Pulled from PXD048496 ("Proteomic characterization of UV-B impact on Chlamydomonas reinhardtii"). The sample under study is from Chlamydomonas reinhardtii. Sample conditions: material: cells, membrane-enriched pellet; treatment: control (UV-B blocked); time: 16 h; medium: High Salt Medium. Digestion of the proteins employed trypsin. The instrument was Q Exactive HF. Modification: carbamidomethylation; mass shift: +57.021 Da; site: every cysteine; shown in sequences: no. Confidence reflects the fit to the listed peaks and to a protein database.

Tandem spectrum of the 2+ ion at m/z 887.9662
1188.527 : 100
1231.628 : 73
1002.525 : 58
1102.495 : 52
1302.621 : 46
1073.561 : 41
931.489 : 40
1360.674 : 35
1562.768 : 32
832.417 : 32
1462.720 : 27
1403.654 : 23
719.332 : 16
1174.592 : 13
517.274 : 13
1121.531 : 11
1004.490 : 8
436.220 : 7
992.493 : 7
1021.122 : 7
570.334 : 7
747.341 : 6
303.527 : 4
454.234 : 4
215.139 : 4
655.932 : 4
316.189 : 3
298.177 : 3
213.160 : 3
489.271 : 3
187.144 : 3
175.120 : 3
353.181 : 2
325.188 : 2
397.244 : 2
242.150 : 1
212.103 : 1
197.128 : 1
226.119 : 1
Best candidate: VITTEGTAAVISDAEAAR (high)
Mods: none; Calculated monoisotopic mass: 1773.9109 Da; Precursor mass error: +3.9 ppm; Intensity explained: 52%; Bonds covered: 10 of 17; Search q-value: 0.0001; From protein: Thioredoxin domain-containing protein (CHLRE_02g094100v5, A8I9L1); Location: 307-324; Protein's organism: Chlamydomonas reinhardtii; Residues the ladder does not order: V1-I2, G6-T7, S12-D13, A14-A17
Labelled peaks:
- 175.12: y1
- 187.14: int IT-CO
- 197.13: int IT-H2O
- 213.16: b2
- 215.14: int IT
- 242.15: int AAV
- 298.18: int ITT-H2O
- 316.19: int ITT
- 397.24: b4-H2O
- 517.27: y5
- 719.33: y7
- 832.42: y8
- 931.49: y9
- 1002.53: y10
- 1073.56: y11
- 1231.63: y13
- 1360.67: y14
- 1562.77: y16